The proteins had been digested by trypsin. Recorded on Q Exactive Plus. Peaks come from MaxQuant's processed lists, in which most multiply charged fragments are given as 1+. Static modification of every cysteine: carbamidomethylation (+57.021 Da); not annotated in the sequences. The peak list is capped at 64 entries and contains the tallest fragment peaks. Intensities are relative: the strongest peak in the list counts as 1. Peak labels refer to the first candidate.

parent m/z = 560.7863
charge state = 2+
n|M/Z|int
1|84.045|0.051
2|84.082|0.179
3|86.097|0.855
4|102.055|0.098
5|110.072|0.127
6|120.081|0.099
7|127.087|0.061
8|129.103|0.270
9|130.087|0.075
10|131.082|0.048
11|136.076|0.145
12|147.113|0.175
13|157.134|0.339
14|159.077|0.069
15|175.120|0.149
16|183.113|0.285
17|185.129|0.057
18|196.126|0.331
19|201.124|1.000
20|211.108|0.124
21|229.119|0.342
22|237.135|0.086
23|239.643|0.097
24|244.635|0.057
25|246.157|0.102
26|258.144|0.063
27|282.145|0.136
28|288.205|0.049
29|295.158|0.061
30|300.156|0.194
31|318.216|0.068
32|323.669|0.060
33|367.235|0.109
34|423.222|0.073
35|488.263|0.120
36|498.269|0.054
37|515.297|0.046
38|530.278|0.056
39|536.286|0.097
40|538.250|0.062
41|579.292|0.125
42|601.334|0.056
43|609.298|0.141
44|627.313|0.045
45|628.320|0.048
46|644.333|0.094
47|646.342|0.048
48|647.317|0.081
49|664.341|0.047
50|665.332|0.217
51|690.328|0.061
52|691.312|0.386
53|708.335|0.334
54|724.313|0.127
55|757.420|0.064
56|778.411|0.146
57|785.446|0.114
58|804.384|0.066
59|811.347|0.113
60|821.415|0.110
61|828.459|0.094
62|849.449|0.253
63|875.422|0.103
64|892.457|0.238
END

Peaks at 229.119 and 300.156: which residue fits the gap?
A gap of 71.037 fits alanine (A), residue mass 71.037.

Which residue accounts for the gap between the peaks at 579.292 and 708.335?
The residue mass of glutamate (E) is 129.043, which matches the gap of 129.043.

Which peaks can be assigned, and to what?
147.113 = y1+ | 318.216 = y2+ | 579.292 = y4+ | 708.335 = y5+ | 821.415 = y6+ | 892.457 = y7+ | 229.119 = b2+ | 300.156 = b3+ | 129.103 = y1-H2O+ | 130.087 = y1-NH3+ | 515.297 = y4-CH4SO+ | 644.333 = y5-CH4SO+ | 690.328 = y5-H2O+ | 691.312 = y5-NH3+ | 757.420 = y6-CH4SO+ | 828.459 = y7-CH4SO+ | 875.422 = y7-NH3+ | 211.108 = b2-H2O+ | 282.145 = b3-H2O+ | 102.055 = a1+ | 201.124 = a2+ | 157.134 = internal-AI-CO | 185.129 = internal-AI | 84.045 = Imm-E-H2O | 84.082 = Imm-K-NH3 | 86.097 = Imm-L/I

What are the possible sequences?
EVAIENM[Oxidation]K[Carbamyl]K
Confidence: 0.90

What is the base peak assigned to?
What appears at m/z 201.124 is a2+, namely the first 2 residues (EV), charge 1+, minus CO.

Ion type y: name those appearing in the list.
y1, y2, y4, y5, y6 and y7.

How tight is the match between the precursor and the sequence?
The calculated m/z comes out at 560.7870, for an error of -1.2 ppm.